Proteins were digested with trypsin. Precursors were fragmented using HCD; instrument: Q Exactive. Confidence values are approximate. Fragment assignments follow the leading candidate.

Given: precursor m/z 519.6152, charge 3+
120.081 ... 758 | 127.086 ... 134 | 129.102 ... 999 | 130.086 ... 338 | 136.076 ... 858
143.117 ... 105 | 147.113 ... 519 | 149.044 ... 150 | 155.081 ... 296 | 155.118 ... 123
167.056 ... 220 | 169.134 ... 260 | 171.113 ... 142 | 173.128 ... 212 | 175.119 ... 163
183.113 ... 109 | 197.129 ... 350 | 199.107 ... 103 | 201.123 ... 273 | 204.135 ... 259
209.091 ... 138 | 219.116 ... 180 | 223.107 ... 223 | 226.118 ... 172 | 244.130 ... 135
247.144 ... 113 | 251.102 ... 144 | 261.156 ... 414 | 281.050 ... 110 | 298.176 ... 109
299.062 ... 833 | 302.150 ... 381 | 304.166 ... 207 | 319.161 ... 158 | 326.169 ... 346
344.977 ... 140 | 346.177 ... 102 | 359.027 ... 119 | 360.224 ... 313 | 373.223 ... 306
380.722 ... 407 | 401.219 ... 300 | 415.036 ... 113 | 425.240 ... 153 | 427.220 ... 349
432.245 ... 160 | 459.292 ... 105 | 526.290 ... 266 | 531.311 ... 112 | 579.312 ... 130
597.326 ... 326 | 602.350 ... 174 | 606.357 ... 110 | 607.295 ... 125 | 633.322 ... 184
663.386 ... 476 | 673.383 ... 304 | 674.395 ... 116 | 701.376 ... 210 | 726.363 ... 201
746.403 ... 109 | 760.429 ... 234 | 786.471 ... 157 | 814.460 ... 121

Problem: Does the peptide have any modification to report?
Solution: No reportable modification.

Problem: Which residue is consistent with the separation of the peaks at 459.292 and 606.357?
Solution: With a residue mass of 147.068, phenylalanine (F) matches the gap of 147.065.

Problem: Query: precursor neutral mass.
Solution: Computed: 1555.824 Da. Method: (m/z − 1.00728) × 3.

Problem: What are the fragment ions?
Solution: 120.08 is F immonium, 129.10 is y1-H2O, 130.09 is y1-NH3, 147.11 is y1, 171.11 is a2, 199.11 is b2, 226.12 is internal APG, 244.13 is y2-NH3, 261.16 is y2, 298.18 is b3, 302.15 is internal PGF, 304.17 is internal GFV, 326.17 is internal PVE, 360.22 is y3, 380.72 is y7^2+, 401.22 is internal PGFV, 425.24 is internal PVEV, 427.22 is b4, 459.29 is y4, 526.29 is b5, 579.31 is b6-H2O, 597.33 is b6, 606.36 is y5, 663.39 is y6, 726.36 is b7, 760.43 is y7, 814.46 is y8-NH3

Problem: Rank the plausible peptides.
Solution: TPVEVAEAPGFVVNK [99%]

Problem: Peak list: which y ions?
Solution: y1, y2, y3, y4, y5, y6 and y7.